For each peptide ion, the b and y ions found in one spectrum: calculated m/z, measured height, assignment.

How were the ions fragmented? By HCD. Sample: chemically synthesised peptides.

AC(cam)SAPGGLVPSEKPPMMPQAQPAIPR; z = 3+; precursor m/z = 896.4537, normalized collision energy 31
175.119   88 y1
232.075   48 b2
277.176   3 y5^2
319.107   56 b3
390.144   10 b4
489.280   3 y9^2
553.346   41 y5
676.337   1 b14^2
681.404   10 y6
717.373   76 y13^2
752.441   2 y7
781.421   36 y14^2
790.384   64 b16^2
813.392   18 b9
910.445   9 b10
937.984   76 y17^2
977.553   46 y9
987.519   1 y18^2
1068.008   25 b21^2
1101.082   12 y21^2
1108.593   19 y10
1149.609   54 y22^2
1208.595   8 b24^2
1228.643   11 y24^2
1239.634   3 y11
1254.615   1 b13
1257.121   2 b25^2
1336.686   17 y12
1351.667   4 b14
1433.739   100 y13
1690.877   3 y15
1874.962   25 y17

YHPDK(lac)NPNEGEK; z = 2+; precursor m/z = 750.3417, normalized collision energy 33
147.113   4 y1
276.155   1 y2
301.130   100 b2
333.177   5 y3
398.182   1 b3
462.219   3 y4
513.209   1 b4
576.262   1 y5
600.281   11 y10^2
668.810   5 y11^2
673.315   29 y6
713.325   1 b5
787.358   6 y7
827.368   3 b6
924.421   1 b7
987.474   11 y8
1102.501   6 y9
1167.506   1 b9
1199.554   77 y10
1224.528   1 b10
1353.571   1 b11

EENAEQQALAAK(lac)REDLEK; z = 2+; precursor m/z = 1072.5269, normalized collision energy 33
147.113   39 y1
259.092   34 b2
276.155   19 y2
373.135   27 b3
389.239   19 y3
444.173   28 b4
573.215   18 b5
701.274   13 b6
786.423   20 y13^2
789.410   27 y6
850.944   15 y14^2
900.369   18 b8
989.526   26 y7
1060.563   56 y8
1131.600   100 y9
1244.684   97 y10
1315.722   82 y11
1443.780   47 y12
1571.839   30 y13
1700.881   21 y14

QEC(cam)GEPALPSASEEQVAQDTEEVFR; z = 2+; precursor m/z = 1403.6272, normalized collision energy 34
175.119   43 y1
322.187   24 y2
418.139   14 b3
550.298   15 y4
604.203   41 b5
772.293   25 b7
780.389   50 y6
885.377   22 b8
895.416   36 y7
961.442   16 y17^2
1023.474   24 y8
1094.511   59 y9
1193.580   33 y10
1579.724   18 y13
1666.755   26 y14
1921.877   100 y17

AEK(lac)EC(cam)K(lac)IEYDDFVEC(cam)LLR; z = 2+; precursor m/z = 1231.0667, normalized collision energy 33
175.119   87 y1
201.087   15 b2
288.203   20 y2
401.203   100 b3
401.287   20 y3
530.246   23 b4

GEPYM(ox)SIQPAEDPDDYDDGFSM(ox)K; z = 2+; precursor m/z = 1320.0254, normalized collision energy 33
381.180   35 y3
585.270   63 y5
681.255   43 b6
815.324   33 y7
1093.414   35 y9
1305.494   100 y11

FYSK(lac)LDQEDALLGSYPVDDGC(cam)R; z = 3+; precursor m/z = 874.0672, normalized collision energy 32
175.119   71 y1
311.139   41 b2
356.189   1 b5^2
392.171   5 y3
398.171   19 b3
477.732   2 b7^2
542.253   15 b8^2
598.287   43 b4
599.767   37 b9^2
619.777   14 y11^2
635.285   29 b10^2
676.319   8 y12^2
691.827   12 b11^2
711.371   60 b5
721.293   3 y6
776.880   20 b13^2
818.346   3 y7
826.398   46 b6
954.457   24 b7
1057.502   3 b18^2
1068.442   8 y9
1083.499   19 b8
1112.015   19 y19^2
1125.463   78 y10
1198.526   52 b9
1269.563   100 b10
1351.631   5 y12
1382.647   47 b11
1422.668   5 y13
1495.731   1 b12

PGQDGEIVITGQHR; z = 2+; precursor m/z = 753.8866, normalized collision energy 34
155.081   12 b2
175.119   33 y1
283.140   41 b3
312.178   9 y2
398.167   47 b4
455.188   2 b5
497.258   24 y4
584.231   31 b6
598.306   60 y5
697.315   18 b7
705.360   6 y13^2
711.390   73 y6
796.384   10 b8
810.458   100 y7
909.468   3 b9
923.542   61 y8
1052.585   19 y9
1109.606   77 y10
1224.633   52 y11
1352.692   3 y12
1409.713   19 y13

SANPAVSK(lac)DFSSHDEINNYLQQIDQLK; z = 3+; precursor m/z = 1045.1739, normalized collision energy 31
147.113   66 y1
159.076   66 b2
260.197   2 y2
273.119   37 b3
370.172   20 b4
388.255   30 y3
414.217   21 b8^2
441.209   21 b5
503.282   41 y4
540.278   29 b6
574.819   11 y9^2
616.366   42 y5
627.310   2 b7
744.425   37 y6
758.339   5 b14^2
827.426   11 b8
872.484   19 y7
936.424   6 b17^2
985.568   49 y8
1023.000   11 y17^2
1096.535   20 y18^2
1154.048   7 y19^2
1176.553   8 b11
1254.106   8 y20^2
1262.674   19 y10
1297.622   100 y21^2
1347.156   20 y22^2
1376.717   14 y11
1382.675   8 y23^2
1400.644   9 b13
1431.201   16 y24^2
1489.801   8 y12
1618.844   6 y13
1644.714   4 b15
1733.870   7 y14